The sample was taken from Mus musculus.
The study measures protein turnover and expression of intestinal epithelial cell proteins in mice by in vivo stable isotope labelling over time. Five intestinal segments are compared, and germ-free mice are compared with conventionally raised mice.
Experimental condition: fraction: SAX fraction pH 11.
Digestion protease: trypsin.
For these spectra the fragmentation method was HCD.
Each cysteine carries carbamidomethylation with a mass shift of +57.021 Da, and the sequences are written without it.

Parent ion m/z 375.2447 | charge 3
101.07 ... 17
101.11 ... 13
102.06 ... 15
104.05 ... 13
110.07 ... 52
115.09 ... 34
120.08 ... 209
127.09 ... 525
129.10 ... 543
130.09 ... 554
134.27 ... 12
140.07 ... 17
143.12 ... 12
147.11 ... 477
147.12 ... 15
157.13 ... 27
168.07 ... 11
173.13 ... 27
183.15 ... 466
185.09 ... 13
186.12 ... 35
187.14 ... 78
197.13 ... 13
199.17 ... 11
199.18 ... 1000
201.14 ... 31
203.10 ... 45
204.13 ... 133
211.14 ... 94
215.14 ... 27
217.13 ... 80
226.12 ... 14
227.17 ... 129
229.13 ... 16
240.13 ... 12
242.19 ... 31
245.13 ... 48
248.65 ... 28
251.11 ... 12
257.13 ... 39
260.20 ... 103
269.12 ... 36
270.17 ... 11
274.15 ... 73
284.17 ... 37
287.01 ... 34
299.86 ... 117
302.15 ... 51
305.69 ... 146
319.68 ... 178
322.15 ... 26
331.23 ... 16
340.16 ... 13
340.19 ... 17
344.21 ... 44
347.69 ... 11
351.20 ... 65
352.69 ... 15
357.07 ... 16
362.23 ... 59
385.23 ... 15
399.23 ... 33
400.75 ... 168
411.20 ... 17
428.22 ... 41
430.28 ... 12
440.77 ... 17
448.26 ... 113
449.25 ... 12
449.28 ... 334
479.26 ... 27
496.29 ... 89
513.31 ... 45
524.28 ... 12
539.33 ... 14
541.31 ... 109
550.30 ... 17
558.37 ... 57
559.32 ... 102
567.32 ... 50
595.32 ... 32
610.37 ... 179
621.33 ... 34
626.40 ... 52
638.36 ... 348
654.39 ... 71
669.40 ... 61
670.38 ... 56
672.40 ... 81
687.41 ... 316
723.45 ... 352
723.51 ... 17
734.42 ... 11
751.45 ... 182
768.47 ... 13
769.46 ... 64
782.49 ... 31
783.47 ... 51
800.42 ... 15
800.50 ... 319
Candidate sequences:
#1 LLPIERAALK (high, 99%)
Mods: none
Error: -0.2 ppm
Matched intensity: 53%
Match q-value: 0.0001
Protein match: 28S rRNA (cytosine-C(5))-methyltransferase (Nop2, Q922K7)
Order not fixed by the main ion series: R6-A7
What each peak is: {"199.18": "a2", "130.09": "y1-NH3", "129.10": "y1-H2O", "147.11": "y1", "638.36": "internal-PIERAA", "449.28": "y8^2", "800.50": "y7", "687.41": "y6", "400.75": "y7^2", "227.17": "b2", "299.86": "y8^3", "260.20": "y2", "496.29": "internal-PIER", "669.40": "y6-H2O", "558.37": "y5", "670.38": "y6-NH3", "783.47": "y7-NH3", "567.32": "internal-PIERA", "344.21": "y6^2", "428.22": "internal-ERAA", "399.23": "internal-IER", "782.49": "y7-H2O", "242.19": "y2-H2O", "340.19": "internal-PIE", "440.77": "y8-NH3^2", "331.23": "y3", "102.06": "immonium E", "101.11": "immonium K"}